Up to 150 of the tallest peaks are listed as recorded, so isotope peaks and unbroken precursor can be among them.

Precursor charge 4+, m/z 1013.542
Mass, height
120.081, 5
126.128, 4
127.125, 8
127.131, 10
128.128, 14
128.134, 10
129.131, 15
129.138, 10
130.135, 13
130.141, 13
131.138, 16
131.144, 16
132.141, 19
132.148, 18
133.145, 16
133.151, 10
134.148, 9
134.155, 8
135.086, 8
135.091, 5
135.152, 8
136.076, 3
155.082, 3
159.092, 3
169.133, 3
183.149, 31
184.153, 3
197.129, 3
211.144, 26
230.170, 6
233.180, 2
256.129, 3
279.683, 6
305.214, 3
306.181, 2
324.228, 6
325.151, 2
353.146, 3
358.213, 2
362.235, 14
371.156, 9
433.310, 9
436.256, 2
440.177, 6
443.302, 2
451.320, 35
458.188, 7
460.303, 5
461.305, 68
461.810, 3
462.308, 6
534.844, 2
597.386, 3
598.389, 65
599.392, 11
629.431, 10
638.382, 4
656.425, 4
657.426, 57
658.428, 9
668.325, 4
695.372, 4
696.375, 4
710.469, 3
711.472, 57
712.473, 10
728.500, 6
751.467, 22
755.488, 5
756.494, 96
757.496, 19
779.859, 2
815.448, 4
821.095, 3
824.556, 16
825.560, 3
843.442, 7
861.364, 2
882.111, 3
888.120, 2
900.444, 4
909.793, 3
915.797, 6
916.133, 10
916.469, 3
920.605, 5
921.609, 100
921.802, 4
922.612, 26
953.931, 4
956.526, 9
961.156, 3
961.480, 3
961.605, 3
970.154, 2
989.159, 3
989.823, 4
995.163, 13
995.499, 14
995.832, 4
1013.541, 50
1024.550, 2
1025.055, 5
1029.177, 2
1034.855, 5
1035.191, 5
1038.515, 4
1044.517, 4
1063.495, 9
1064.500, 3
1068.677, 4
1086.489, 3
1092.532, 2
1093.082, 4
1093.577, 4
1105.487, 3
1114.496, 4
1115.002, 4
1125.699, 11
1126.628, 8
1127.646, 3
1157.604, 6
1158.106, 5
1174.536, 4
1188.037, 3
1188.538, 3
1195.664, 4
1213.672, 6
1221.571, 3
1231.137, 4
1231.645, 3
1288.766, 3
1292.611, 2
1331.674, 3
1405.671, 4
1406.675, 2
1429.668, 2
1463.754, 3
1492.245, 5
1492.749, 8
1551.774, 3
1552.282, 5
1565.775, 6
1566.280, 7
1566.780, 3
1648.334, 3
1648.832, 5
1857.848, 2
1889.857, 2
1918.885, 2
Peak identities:
* 921.609 = y5+
* 756.494 = b5+
* 461.305 = b2+
* 598.389 = y2+
* 657.426 = b4+
* 711.472 = y3+
* 1013.541 = prec++++
* 451.320 = y1+
* 183.149 = PI-CO internal
* 211.144 = PI internal
* 922.612 = y5+ M+1
* 757.496 = b5+ M+1
* 132.141 = tag reporter
* 132.148 = tag reporter
* 824.556 = y4+
* 131.144 = tag reporter
* 131.138 = tag reporter
* 133.145 = tag reporter
* 129.131 = tag reporter
* 995.499 = b26+++ M+1
* 362.235 = b1+
* 128.128 = tag reporter
* 995.163 = b26+++
* 130.141 = tag reporter
* 130.135 = tag reporter
* 599.392 = y2+ M+1
* 1125.699 = y7+
* 133.151 = tag reporter
* 129.138 = tag reporter
* 712.473 = y3+ M+1
* 128.134 = tag reporter
* 127.131 = tag reporter
* 629.431 = a4+
* 658.428 = b4+ M+1
* 134.148 = tag reporter
* 433.310 = a2+
* 371.156 = PGTD internal
* 1492.749 = b26++ M+1
* 135.152 = tag reporter
* 127.125 = tag reporter
* 134.155 = tag reporter
* 458.188 = PGTDS internal
* 1566.280 = b27++ M+1
* 728.500 = a5+
* 1157.604 = b20++
* 1565.775 = b27++
* 324.228 = PII internal
* 1213.672 = b10+
* 462.308 = b2+ M+1
* 1648.832 = y27++ M+1
* 1025.055 = b18++ M+1
* 1158.106 = b20++ M+1
* 120.081 = Imm-F
* 1492.245 = b26++
* 1068.677 = y6+
* 1093.082 = b19++
* 126.128 = tag reporter
* 1231.137 = b21++
* 921.802 = b24+++
* 1093.577 = b19++ M+1
* 995.832 = b26+++ M+2
* 1195.664 = b10-H2O+
* 256.129 = PGT internal
* 1331.674 = b23++
* 136.076 = Imm-Y
* 1566.780 = b27++ M+2
* 1648.334 = y27++
* 184.153 = PI-CO internal M+1
* 305.214 = intact tag
* 197.129 = VP internal
* 155.082 = PG internal
* 825.560 = y4+ M+1
* 821.095 = b21+++
* 1231.645 = b21++ M+1
* 169.133 = VP-CO internal
* 1288.766 = y8+
* 1024.550 = b18++
* 358.213 = FPI internal
* 888.120 = b23+++
* 534.844 = y6++
Sequence: [+304.2071]-GVPVVPGTDSPISSLHEAHEFSNTYGFPIIFK[+304.2071]
Estimated confidence: high
Calculated mass: 4050.1388 Da; Matched intensity: 80%; Peptide ends: one end was not made by the enzyme

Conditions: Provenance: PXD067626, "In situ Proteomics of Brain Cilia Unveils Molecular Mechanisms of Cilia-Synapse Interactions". The specimen is from Mus musculus. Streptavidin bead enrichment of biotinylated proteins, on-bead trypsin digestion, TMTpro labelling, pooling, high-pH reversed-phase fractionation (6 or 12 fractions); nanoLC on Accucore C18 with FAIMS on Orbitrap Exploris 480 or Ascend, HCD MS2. The sample: extract: streptavidin-enriched biotinylated proteins; fraction: fraction 10. The protease used was trypsin. Fragmentation by HCD.